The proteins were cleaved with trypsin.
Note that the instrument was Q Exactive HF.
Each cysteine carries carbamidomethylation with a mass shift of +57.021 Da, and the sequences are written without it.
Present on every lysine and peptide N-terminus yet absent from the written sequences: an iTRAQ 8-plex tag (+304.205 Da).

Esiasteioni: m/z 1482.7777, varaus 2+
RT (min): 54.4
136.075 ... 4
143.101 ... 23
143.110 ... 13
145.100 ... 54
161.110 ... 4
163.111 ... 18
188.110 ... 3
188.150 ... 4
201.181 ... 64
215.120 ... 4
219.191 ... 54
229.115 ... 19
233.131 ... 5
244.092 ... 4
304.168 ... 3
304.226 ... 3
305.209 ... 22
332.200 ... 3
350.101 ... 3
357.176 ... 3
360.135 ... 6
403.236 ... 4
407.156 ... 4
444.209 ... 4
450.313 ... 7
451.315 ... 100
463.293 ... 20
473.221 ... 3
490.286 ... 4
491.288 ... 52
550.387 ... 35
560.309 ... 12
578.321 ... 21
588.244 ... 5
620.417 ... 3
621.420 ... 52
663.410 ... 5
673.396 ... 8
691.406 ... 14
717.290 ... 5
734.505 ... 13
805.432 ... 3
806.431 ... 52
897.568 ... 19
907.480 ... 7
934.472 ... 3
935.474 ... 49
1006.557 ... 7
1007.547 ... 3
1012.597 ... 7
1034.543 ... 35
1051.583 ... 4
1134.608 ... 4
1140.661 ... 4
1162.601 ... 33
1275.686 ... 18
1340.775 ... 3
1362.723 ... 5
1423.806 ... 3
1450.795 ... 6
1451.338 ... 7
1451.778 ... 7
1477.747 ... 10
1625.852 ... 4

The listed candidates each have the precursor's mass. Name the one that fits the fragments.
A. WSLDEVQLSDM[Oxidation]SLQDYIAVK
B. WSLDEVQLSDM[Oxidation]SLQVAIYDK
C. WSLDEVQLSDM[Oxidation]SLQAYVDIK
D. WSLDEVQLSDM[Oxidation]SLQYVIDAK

Answer: A
Matching the b and y ions to the spectrum gives 18 for A, 14 for B, 14 for C and 14 for D.

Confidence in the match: very strong
Explained peaks:
y1 +K: 451.315
y2 +V: 550.387
y3 +A: 621.420
y4 +I: 734.505
y5 +Y: 897.568
y6 +D: 1012.597
y7 +Q: 1140.661
y9 +SL: 1340.775
b1 +W: 491.288
b2 +S: 578.321
b3 +L: 691.406
b4 +D: 806.431
b5 +E: 935.474
b6 +V: 1034.543
b7 +Q: 1162.601
b8 +L: 1275.686
b9 +S: 1362.723
b10 +D: 1477.747
y10-CH4SO: 1423.806
b2-H2O: 560.309
b3-H2O: 673.396
a1: 463.293
a3: 663.410
a5: 907.480
a7: 1134.608
internal QD: 244.092
internal SDM[Oxidation]: 350.101
internal EVQ: 357.176
internal QDY: 407.156
internal QLSD: 444.209
immonium Y: 136.075
intact tag: 305.209